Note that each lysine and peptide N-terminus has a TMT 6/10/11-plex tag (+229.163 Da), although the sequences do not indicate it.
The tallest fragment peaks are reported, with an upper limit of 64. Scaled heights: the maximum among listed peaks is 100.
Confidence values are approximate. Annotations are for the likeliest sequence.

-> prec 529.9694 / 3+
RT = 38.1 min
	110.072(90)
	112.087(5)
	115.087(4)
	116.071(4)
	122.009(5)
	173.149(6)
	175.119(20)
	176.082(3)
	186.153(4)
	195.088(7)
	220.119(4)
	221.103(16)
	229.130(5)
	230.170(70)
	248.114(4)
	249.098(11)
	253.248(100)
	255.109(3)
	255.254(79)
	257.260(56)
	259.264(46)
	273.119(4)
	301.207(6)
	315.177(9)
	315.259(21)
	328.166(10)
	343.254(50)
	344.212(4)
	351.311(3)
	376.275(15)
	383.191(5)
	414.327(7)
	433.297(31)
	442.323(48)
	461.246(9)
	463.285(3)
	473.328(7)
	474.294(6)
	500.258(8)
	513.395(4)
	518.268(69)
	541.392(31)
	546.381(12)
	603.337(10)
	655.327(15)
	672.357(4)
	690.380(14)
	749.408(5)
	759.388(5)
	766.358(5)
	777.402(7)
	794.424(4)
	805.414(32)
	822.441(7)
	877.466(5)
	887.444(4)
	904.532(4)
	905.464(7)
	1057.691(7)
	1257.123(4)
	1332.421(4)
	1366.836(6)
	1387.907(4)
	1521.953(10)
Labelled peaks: 110.072 (Imm-H), 230.170 (tag ion), 315.259 (a1), 343.254 (b1), 376.275 (y1), 433.297 (y2), 474.294 (b2), 546.381 (y3), 603.337 (b3), 672.357 (b4-H2O), 749.408 (a5), 759.388 (b5-H2O), 777.402 (b5), 877.466 (a6), 887.444 (b6-H2O), 905.464 (b6)
Best candidate: LMESSQHIGK 99%
PTMs: only the fixed ones
Monoisotopic mass: 1586.8856 Da
Mass error: +0.5 ppm
Explained intensity: 32%
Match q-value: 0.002
Protein's organism: Pisum sativum
Precursor neutral mass: 1586.886 Da

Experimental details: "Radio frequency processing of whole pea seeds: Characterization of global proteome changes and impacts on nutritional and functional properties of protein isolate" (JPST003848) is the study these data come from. Sampled organism(s): Lathyrus oleraceus subsp. oleraceus. Protein isolate from pea seeds, TMT labelling, fractionation into 8 fractions per plex, LC-MS/MS on Q Exactive. The protease here was trypsin. The spectra were recorded on Q Exactive.